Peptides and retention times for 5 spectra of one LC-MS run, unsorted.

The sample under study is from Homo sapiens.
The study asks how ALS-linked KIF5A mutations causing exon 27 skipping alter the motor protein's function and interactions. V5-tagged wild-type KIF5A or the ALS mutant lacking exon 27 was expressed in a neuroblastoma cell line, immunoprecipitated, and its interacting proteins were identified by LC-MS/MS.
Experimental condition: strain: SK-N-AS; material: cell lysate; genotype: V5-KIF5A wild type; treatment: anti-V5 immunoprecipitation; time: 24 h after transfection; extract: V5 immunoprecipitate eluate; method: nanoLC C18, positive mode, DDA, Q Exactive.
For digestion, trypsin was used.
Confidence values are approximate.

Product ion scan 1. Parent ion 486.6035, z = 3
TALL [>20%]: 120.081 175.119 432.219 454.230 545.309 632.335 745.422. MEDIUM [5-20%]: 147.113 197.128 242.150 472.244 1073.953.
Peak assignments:
632.335 → y5
432.219 → y3
545.309 → y4
175.119 → y1
745.422 → y6
454.230 → b4-H2O
472.244 → b4
242.150 → b2
Proposed peptide: QLTELQLSLQER
Estimated confidence: 0.99
Also possible: none found
RT (min): 54.7

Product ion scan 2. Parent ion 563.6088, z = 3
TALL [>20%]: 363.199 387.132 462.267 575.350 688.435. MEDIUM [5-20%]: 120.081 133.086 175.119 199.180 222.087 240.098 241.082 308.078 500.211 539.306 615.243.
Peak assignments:
462.267 → y4
575.350 → y5
363.199 → y3
387.132 → b3
688.435 → y6
615.243 → b5
500.211 → b4
175.119 → y1
240.098 → b2
222.087 → b2-H2O
Proposed peptide: (pyro)-QQM(ox)LDQEELLVSTR
Estimated confidence: 0.99
Also possible: none found
RT (min): 57.7

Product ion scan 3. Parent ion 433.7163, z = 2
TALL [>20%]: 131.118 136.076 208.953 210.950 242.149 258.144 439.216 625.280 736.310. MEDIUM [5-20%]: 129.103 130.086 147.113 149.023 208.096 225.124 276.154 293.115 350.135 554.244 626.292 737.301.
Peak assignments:
625.280 → y5
736.310 → y6-NH3
136.076 → Y immonium
439.216 → y3
242.149 → b2
258.144 → y2-H2O
147.113 → y1
554.244 → y4
225.124 → b2-NH3
129.103 → y1-H2O
350.135 → ADY internal
276.154 → y2
130.086 → y1-NH3
Proposed peptide: LQADYEK
Estimated confidence: 0.99
Also possible: none found
RT (min): 20.8

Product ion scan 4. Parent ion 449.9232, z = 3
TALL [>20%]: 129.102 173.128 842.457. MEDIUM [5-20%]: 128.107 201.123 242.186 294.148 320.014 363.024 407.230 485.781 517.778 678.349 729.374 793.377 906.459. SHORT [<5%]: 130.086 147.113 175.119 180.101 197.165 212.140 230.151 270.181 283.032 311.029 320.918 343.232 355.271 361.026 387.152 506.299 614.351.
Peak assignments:
173.128 → a2
129.102 → y1-H2O
842.457 → b8
906.459 → y8
407.230 → y3
294.148 → y2
201.123 → b2
242.186 → LK internal
793.377 → y7
678.349 → y6
485.781 → y9-CH4SO^2
729.374 → y7-CH4SO
517.778 → y9^2
343.232 → y3-CH4SO
355.271 → ILK internal
614.351 → y6-CH4SO
147.113 → y1
230.151 → y2-CH4SO
506.299 → y4
130.086 → y1-NH3
387.152 → DGDV internal
Proposed peptide: SILKLDGDVLM(ox)K
Estimated confidence: 0.99
Also possible: none found
RT (min): 51.2

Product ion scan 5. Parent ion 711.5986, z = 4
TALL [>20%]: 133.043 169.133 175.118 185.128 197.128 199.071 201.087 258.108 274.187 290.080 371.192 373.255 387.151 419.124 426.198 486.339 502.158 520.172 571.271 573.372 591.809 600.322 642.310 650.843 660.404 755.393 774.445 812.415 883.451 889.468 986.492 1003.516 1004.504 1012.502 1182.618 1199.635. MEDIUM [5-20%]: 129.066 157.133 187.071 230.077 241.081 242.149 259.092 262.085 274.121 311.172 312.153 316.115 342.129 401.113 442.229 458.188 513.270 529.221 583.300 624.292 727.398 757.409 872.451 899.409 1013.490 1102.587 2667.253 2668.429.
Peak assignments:
1003.516 → y9
642.310 → b7
774.445 → y7
373.255 → y3
660.404 → y6
1199.635 → y11
573.372 → y5
169.133 → PV-CO internal
290.080 → C(cam)E internal
600.322 → y11^2
419.124 → C(cam)EE internal
486.339 → y4
175.118 → y1
889.468 → y8
1012.502 → b11
133.043 → C(cam) immonium
197.128 → PV internal
986.492 → y9-NH3
520.172 → C(cam)EET internal
591.809 → y11-NH3^2
755.393 → b8
883.451 → b10
650.843 → y12^2
571.271 → b6
258.108 → AGE internal
1182.618 → y11-NH3
812.415 → b9
426.198 → PVND internal
274.187 → y2
201.087 → EA internal
387.151 → AGEE internal
185.128 → b2
371.192 → b4
259.092 → EE internal
274.121 → LC(cam) internal
129.066 → AG internal
1102.587 → y10
311.172 → PVN internal
262.085 → C(cam)E-CO internal
242.149 → b3
157.133 → a2
187.071 → GE internal
624.292 → b7-H2O
401.113 → C(cam)EE-H2O internal
241.081 → EE-H2O internal
872.451 → y8-NH3
316.115 → GEE internal
230.077 → ND internal
727.398 → a8
Proposed peptide: LAGEEAALGAELC(cam)EETPVNDNSSIVVR
Estimated confidence: 0.99
Also possible: none found
RT (min): 62.8